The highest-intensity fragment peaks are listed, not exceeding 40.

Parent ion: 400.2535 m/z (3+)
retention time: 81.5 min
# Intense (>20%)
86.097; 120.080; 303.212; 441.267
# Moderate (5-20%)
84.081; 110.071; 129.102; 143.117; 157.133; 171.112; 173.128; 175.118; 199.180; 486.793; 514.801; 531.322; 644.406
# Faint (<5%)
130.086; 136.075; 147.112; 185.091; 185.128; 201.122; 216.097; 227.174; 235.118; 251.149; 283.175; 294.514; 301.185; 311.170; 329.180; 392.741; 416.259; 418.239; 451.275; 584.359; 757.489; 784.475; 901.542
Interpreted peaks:
86.097	imm. L/I
303.212	y2+
199.180	a2+
644.406	y5+
175.118	y1+
531.322	y4+
157.133	internal-LA-CO
173.128	internal-SL-CO
84.081	imm. K-NH3
486.793	y9++
418.239	y3+
185.128	internal-LA
901.542	y8+
227.174	b2+
201.122	internal-SL
216.097	internal-AGS
451.275	y8++
757.489	y6+
329.180	internal-LAGS
301.185	y8+++
Top hit: ILAGSLLLDKR, very high
Elemental formula: C54H99N15O15
Bond coverage: 8 of 10
Taxon: Sparus aurata
Order not fixed by the main ion series: G4-S5

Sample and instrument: The specimen is from Sparus aurata. Sample conditions: material: skin mucus; treatment: hypoxia. Cleaved with trypsin. Spectra were acquired on Q Exactive.